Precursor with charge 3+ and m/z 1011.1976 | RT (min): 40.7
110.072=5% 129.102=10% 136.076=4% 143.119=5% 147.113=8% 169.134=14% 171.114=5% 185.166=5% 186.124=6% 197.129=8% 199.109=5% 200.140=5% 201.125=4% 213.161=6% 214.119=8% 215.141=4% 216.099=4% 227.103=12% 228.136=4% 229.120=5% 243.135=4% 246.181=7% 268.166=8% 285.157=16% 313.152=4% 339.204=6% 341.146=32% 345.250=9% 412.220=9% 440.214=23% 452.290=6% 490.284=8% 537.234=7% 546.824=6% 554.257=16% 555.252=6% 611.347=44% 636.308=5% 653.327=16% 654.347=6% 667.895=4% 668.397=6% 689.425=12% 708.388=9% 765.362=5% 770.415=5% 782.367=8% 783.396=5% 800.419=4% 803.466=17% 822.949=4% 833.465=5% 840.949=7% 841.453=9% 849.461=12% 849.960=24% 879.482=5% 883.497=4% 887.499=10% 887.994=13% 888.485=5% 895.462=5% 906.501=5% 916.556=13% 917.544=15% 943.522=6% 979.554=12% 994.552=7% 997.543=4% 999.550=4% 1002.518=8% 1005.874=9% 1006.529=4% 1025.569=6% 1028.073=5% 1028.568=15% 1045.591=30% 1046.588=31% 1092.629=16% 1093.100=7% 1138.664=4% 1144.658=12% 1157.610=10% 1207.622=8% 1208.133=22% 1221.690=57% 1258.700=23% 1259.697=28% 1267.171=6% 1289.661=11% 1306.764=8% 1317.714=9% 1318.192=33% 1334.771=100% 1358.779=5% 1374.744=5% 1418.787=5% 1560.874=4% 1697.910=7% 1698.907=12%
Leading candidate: GLNIGYTEEGIQIIDTPGVLDRPIYER (0.90)
PTMs: none; Chemical formula: C135H215N35O44; Intensity explained: 6%; Bonds covered: 7 of 26; Protein: ATP/GTP-binding site motif A (P-loop):Small GTP-binding protein domain (MMP0901, Q6LYT6); Residues: 209-235; Observed mass: 3030.571 Da; Order not shown by the fragments: G1-L2, I4-Y6, T7-E9, I11-D15, T16-D21, R22-R27
Fragment matches:
285.157,b3
708.388,y12++
1207.622,y21++
1028.073,y18++
143.119,a2
833.465,y6
171.114,b2
136.076,Y immonium
999.550,y17++
Apparently also in the isolation window: PVAALIREEIEIPENVNVEINGSTVVVK, 3+, precursor 1011.23. Ions: y1 147.113, b2 197.129, y2 246.181, b3 268.166, b4 339.204, y3 345.250, b5 452.290, y7 689.425, y8 803.466, b9 979.554, y10 1045.591, y11 1144.658, b11 1221.690, y12 1258.700, b12 1334.771, b14 1560.874, y16 1697.910

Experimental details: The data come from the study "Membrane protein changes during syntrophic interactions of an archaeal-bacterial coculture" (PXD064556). Organisms in this study: Nitratidesulfovibrio vulgaris str. Hildenborough and Methanococcus maripaludis S2. Recorded for this sample: treatment: monoculture; material: whole cells; medium: CCMA medium, anaerobic, 37 °C; time: stationary phase. The protease used was trypsin. Spectra from Orbitrap Exploris 480, fragmentation method HCD.